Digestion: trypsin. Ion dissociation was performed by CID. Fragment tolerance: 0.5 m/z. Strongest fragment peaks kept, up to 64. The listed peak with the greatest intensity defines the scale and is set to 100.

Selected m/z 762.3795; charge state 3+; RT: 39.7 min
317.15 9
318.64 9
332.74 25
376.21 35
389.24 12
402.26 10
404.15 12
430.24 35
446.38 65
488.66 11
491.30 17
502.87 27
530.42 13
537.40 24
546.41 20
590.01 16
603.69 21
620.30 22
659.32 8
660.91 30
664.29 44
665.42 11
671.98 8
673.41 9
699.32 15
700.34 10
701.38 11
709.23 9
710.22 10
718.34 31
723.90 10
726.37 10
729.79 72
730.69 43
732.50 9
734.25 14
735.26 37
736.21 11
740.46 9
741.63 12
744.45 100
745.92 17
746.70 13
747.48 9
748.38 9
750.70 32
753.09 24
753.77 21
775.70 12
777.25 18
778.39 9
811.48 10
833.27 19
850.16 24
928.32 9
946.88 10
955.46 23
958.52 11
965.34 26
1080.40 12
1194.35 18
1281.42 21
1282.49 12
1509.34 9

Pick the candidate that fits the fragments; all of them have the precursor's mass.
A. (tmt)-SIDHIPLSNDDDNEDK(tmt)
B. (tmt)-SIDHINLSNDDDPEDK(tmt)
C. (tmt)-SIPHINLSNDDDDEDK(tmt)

C: (tmt)-SIPHINLSNDDDDEDK(tmt).

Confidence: 0.99
Fragment matches: y1 (376.21), y2 (491.30), y3 (620.30), y4 (735.26), y5 (850.16), y6 (965.34), y7 (1080.40), y8 (1194.35), y9 (1281.42), y12++ (811.48), y14++ (928.32), b1 (317.15), b2 (430.24), b4 (664.29), b4++ (332.74), b5 (777.25), b5++ (389.24), b6++ (446.38), b7++ (502.87), b8++ (546.41), b10++ (660.91), b11++ (718.34), b12++ (775.70), b15++ (955.46), y11-H2O++ (745.92), b8-H2O++ (537.40), b11-H2O++ (709.23), a2 (402.26), b13++ or y5-NH3 (833.27), b4 13C (665.42), y4 13C (736.21), b5 13C (778.39), y9 13C (1282.49)